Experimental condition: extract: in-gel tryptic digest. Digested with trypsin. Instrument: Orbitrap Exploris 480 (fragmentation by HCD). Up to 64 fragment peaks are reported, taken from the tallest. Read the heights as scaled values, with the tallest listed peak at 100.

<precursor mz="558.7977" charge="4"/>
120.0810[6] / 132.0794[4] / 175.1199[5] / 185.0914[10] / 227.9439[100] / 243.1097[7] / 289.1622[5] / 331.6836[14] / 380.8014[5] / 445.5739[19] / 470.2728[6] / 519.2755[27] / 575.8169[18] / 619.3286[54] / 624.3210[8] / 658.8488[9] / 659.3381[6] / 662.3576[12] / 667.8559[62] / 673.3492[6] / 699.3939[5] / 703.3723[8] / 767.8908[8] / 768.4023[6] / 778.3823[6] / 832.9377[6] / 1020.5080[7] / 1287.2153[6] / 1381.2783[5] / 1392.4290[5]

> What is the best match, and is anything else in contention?
1. NQKVVEEAPSIFLDTETRR, probability 0.99

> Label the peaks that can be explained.
175.1199: y1 | 662.3576: y5 | 331.6836: y5^2 | 519.2755: y8^2 | 575.8169: y9^2 | 619.3286: y10^2 | 667.8559: y11^2 | 445.5739: y11^3 | 703.3723: y12^2 | 767.8908: y13^2 | 243.1097: b2 | 470.2728: b4 | 1020.5080: y8-NH3 | 658.8488: y11-H2O^2 | 659.3381: y11-NH3^2 | 185.0914: int PS | 120.0810: imm F

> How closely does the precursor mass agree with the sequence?
Calculated m/z 558.7959 implies an error of +3.2 ppm.

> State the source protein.
Propionyl-CoA carboxylase alpha chain, mitochondrial (Pcca, A0AAX6RGC5, Heterocephalus glaber), residues 296 to 314; the same sequence is also encoded elsewhere (other genes: 1).

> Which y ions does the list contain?
y1, y5, y8, y9, y10, y11, y12 and y13.